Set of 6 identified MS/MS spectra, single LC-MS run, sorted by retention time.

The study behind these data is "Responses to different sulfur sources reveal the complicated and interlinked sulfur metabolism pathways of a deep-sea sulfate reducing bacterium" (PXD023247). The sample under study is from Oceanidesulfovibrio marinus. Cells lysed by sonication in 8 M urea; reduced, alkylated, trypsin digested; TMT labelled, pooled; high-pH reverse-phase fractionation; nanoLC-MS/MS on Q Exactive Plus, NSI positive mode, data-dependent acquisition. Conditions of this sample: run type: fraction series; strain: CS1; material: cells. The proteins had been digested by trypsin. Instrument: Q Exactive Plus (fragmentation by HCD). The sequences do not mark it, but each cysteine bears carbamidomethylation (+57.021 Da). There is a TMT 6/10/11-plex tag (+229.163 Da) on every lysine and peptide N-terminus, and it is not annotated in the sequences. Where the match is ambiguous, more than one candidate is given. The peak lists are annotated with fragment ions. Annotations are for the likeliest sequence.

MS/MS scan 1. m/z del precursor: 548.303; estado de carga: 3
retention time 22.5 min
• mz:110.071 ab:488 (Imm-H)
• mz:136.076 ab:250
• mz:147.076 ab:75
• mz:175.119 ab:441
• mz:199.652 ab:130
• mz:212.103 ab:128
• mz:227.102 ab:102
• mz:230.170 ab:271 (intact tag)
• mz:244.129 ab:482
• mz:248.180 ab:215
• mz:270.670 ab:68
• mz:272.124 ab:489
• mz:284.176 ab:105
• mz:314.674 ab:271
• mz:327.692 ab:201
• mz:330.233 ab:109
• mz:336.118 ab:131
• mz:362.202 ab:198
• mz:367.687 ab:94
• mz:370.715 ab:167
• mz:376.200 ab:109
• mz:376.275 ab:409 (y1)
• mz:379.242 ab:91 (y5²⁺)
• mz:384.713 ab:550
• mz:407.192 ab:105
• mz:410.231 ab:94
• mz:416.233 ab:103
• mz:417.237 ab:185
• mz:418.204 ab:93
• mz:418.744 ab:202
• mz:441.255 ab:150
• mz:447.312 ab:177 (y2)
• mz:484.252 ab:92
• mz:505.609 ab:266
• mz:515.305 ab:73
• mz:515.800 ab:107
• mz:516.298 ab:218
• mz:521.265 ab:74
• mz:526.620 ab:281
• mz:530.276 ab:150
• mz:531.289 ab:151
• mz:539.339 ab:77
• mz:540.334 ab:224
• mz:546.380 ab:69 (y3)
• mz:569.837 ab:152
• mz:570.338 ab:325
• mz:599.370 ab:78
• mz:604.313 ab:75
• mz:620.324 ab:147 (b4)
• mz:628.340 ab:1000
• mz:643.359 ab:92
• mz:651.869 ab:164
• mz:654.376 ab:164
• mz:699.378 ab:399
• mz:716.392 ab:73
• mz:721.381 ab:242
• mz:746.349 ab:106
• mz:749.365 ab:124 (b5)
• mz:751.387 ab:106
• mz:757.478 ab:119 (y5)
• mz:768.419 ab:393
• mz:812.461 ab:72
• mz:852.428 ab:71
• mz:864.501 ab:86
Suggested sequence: GFADEHPNVAK (0.90)
Share of listed intensity explained: 15% | Bond coverage: 6 of 10 | Order not fixed by the main ion series: G1-D4, P7-N8

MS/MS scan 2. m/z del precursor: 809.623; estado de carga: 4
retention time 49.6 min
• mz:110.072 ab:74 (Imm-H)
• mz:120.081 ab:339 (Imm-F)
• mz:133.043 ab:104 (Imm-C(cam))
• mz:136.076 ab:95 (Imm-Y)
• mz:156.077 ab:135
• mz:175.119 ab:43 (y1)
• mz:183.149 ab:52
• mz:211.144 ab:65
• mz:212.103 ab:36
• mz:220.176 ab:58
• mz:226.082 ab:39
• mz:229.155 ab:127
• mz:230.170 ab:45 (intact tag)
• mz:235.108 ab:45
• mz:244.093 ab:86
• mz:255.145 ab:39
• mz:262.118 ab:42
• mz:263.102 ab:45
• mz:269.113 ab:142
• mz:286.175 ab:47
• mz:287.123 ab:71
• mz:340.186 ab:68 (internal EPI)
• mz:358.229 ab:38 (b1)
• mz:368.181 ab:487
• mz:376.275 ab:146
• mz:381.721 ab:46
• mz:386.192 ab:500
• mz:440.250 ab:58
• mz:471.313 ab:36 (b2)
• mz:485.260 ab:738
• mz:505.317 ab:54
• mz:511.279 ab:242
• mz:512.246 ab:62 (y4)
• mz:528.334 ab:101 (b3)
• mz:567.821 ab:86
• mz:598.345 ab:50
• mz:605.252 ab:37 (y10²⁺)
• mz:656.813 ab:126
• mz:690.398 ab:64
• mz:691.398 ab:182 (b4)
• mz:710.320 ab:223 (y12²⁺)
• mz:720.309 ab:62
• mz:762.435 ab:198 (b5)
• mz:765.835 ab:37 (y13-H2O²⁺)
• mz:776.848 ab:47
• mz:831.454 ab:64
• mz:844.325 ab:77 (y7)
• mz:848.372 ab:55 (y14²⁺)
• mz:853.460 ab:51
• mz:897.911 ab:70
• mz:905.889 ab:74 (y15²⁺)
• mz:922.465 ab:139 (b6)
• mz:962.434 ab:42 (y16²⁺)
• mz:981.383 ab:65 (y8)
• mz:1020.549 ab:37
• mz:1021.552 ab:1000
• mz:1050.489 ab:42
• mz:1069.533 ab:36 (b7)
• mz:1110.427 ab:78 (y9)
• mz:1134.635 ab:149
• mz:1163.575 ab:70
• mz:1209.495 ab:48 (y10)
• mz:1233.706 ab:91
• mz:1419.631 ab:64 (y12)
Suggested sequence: QLGYACFNELDFEPIVEHGCDSYSR (0.99)
Share of listed intensity explained: 31% | Bond coverage: 17 of 24 | Order not fixed by the main ion series: N8-E9, F12-E13, P14-I15, G19-D21, S22-S24

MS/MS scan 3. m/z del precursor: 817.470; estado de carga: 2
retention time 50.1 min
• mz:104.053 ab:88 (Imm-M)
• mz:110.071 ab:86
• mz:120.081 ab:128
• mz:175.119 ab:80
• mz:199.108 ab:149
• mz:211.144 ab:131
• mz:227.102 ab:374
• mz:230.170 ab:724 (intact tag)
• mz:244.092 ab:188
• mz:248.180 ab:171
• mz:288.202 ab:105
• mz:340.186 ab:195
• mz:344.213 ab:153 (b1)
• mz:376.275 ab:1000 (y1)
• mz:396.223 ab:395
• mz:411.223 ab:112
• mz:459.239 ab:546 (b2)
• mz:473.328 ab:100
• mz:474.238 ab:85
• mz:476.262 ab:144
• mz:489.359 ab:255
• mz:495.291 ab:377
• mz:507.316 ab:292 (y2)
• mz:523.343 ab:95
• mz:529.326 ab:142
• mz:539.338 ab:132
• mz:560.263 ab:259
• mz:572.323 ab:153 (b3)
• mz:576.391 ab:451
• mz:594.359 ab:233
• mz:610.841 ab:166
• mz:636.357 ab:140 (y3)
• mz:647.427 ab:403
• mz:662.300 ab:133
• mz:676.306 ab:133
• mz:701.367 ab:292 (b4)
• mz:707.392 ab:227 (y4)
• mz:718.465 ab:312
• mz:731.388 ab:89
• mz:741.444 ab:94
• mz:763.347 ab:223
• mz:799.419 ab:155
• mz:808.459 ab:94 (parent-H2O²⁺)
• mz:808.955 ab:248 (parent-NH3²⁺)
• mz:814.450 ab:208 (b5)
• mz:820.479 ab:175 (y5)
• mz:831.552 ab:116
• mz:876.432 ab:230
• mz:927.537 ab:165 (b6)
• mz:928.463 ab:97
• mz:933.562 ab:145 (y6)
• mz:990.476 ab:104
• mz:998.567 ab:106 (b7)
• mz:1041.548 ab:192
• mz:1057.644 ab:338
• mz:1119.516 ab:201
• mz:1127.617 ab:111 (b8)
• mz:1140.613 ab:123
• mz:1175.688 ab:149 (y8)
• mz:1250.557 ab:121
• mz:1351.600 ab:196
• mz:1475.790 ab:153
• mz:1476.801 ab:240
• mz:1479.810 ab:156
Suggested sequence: NDLEILAEMK (0.99)
Share of listed intensity explained: 38% | Bond coverage: 9 of 9 | Order not fixed by the main ion series: none

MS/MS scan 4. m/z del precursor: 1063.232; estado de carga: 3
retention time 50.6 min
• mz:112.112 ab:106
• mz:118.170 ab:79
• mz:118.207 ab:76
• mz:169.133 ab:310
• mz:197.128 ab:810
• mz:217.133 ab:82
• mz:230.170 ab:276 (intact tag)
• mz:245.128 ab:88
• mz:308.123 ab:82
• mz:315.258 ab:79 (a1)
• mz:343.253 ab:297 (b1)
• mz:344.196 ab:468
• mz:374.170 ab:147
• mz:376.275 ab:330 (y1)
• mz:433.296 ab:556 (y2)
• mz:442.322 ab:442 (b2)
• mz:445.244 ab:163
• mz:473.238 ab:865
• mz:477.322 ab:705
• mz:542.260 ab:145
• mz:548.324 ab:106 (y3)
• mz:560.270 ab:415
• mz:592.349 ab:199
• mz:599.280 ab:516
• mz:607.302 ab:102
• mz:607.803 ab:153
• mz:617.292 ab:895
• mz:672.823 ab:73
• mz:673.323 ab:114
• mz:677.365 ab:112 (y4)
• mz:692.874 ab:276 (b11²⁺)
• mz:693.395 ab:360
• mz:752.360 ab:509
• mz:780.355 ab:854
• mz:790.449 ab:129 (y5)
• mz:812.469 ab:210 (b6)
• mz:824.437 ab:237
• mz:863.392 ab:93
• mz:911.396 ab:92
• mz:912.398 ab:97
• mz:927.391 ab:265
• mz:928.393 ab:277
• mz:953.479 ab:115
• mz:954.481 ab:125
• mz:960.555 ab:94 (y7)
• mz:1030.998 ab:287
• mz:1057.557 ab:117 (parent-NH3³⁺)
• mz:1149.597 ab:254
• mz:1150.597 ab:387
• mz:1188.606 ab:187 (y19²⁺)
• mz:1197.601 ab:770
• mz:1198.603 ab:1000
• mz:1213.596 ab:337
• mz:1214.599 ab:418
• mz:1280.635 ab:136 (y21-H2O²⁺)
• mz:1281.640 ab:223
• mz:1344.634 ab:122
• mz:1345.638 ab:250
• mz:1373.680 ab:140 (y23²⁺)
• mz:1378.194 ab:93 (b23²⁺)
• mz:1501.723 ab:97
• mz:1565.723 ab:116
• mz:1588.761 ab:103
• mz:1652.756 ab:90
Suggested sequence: IVPASDGRPFDLVCEENVAVLEDGK (0.90)
Share of listed intensity explained: 20% | Bond coverage: 10 of 24 | Order not fixed by the main ion series: P3-D6, G7-D11, L12-V18, A19-V20

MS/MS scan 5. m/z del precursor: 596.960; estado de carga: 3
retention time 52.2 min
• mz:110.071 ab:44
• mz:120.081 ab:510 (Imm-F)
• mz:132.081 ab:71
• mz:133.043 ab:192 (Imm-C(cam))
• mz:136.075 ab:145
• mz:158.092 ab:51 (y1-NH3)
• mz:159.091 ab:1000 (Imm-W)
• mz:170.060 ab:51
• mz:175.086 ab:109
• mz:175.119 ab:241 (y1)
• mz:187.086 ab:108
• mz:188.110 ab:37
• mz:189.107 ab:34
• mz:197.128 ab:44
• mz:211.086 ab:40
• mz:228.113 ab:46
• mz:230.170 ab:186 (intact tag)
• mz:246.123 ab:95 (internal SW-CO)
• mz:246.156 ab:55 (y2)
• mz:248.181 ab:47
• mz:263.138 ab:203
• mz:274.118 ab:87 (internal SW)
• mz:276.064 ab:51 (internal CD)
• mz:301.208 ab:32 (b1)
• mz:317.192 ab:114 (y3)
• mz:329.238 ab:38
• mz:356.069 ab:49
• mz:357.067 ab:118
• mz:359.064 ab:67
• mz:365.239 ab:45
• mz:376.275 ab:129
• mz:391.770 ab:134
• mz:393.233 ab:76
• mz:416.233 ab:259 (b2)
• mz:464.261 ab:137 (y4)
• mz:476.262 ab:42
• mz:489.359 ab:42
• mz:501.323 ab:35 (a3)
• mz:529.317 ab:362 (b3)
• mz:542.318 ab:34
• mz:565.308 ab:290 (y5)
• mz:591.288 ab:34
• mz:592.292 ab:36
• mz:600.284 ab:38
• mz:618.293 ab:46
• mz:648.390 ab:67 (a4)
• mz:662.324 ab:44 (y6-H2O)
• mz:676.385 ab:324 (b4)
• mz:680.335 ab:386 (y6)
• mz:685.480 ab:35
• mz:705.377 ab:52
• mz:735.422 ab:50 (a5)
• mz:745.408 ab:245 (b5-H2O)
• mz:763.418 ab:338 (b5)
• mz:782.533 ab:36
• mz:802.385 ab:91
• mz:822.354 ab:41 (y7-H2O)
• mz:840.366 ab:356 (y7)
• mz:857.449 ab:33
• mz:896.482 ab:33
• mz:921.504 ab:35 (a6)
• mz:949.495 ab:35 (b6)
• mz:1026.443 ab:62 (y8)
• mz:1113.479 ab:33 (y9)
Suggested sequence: ADLFSWCDTFAAR (0.99)
Share of listed intensity explained: 72% | Bond coverage: 12 of 12 | Order not fixed by the main ion series: none

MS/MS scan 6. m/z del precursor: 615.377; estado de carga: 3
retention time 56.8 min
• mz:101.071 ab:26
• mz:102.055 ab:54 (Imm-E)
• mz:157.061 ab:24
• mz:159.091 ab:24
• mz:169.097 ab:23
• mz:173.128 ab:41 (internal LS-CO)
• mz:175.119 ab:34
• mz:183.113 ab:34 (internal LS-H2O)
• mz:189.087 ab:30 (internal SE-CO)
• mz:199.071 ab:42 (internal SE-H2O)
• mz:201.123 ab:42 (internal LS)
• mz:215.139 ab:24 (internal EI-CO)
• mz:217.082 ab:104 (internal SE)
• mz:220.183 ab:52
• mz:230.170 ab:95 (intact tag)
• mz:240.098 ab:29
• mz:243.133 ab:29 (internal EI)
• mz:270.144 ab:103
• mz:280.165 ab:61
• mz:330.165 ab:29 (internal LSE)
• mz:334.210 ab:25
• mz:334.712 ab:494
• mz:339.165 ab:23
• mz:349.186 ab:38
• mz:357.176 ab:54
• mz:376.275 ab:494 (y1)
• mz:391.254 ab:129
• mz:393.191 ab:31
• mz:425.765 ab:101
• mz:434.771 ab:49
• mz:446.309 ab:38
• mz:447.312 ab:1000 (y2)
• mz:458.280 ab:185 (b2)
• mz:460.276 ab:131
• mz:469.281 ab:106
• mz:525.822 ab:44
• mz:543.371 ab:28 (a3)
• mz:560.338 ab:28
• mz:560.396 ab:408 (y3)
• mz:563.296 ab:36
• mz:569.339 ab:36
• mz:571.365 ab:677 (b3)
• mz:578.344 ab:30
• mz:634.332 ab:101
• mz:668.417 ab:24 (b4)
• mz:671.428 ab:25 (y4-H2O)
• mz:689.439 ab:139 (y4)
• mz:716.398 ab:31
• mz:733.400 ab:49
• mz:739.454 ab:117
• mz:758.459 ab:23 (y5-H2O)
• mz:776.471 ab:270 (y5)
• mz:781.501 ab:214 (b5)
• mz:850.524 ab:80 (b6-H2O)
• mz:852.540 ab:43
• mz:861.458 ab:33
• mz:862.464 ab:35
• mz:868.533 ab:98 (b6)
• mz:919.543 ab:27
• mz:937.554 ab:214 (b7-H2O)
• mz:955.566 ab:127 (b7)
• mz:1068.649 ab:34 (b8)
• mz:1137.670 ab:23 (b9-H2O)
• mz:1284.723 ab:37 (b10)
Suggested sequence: LDIPLSSLSEIAK (0.99)
Share of listed intensity explained: 68% | Bond coverage: 11 of 12 | Order not fixed by the main ion series: L1-D2